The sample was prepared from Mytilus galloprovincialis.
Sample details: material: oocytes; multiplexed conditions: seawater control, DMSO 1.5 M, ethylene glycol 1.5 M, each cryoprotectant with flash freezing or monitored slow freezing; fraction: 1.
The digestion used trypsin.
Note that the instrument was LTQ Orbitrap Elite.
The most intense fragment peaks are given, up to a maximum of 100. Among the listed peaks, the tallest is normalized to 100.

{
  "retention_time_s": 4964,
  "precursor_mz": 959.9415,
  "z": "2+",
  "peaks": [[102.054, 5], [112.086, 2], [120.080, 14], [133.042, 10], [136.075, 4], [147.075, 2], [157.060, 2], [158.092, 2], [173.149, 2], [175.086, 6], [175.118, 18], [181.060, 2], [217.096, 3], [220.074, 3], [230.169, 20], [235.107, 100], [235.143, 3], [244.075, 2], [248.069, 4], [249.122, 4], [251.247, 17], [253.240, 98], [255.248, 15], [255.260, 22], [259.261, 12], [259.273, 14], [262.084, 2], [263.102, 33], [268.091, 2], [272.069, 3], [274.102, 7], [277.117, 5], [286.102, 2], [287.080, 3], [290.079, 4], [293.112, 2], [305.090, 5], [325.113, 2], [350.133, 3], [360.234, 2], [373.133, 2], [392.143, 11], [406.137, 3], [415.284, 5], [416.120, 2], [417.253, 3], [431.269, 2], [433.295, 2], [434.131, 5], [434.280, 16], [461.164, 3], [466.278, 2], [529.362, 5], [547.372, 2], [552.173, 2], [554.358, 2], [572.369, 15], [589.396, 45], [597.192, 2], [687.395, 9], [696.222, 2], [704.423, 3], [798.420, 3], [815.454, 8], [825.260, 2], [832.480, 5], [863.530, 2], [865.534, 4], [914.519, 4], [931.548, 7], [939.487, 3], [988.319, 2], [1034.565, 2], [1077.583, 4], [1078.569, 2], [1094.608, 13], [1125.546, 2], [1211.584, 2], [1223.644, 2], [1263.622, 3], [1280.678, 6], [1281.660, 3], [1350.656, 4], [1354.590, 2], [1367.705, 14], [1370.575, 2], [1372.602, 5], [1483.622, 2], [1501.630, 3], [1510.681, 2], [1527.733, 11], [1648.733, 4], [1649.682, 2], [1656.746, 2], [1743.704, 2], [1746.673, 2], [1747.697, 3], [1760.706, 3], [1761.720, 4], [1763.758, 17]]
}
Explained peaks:
| m/z | ion |
|---|---|
| 175.12 | y1 +R |
| 589.40 | y3 +GK[TMT6plex] |
| 704.42 | y4 +D |
| 832.48 | y5 +Q |
| 931.55 | y6 +V |
| 1094.61 | y7 +Y |
| 1223.64 | y8 +E |
| 1280.68 | y9 +G |
| 1367.71 | y10 +S |
| 1527.73 | y11 +C[Carbamidomethyl] |
| 263.10 | b2 +DF |
| 392.14 | b3 +E |
| 552.17 | b4 +C[Carbamidomethyl] |
| 696.22 | b6 +SG |
| 825.26 | b7 +E |
| 158.09 | y1-NH3 |
| 572.37 | y3-NH3 |
| 687.40 | y4-NH3 |
| 815.45 | y5-NH3 |
| 914.52 | y6-NH3 |
| 1077.58 | y7-NH3 |
| 235.11 | a2 |
| 220.07 | internal C[Carbamidomethyl]S-CO |
| 248.07 | internal C[Carbamidomethyl]S |
| 249.12 | internal FE-CO |
| 262.08 | internal EC[Carbamidomethyl]-CO |
| 272.07 | internal EC[Carbamidomethyl]-H2O |
| 274.10 | internal SGE |
| 277.12 | internal FE |
| 287.08 | internal C[Carbamidomethyl]SG-H2O |
| 290.08 | internal EC[Carbamidomethyl] |
| 293.11 | internal EY |
| 305.09 | internal C[Carbamidomethyl]SG |
| 350.13 | internal GEY |
| 415.28 | internal GK[TMT6plex] |
| 434.13 | internal EC[Carbamidomethyl]SG |
| 102.05 | immonium E |
| 112.09 | immonium R-NH3 |
| 120.08 | immonium F |
| 133.04 | immonium C(cam) |
| 136.08 | immonium Y |
| 230.17 | tag ion |
Shortlist:
#1 DFEC[Carbamidomethyl]SGEYVQDGK[TMT6plex]R	0.99
PTMs: carbamidomethylation on C4 and a TMT 6/10/11-plex tag on K13; Chemical formula: C78[13C]4H124N21[15N]O29S; Theoretical neutral mass: 1917.8730 Da; Bond coverage: 11 of 13; Measured neutral mass: 1917.868 Da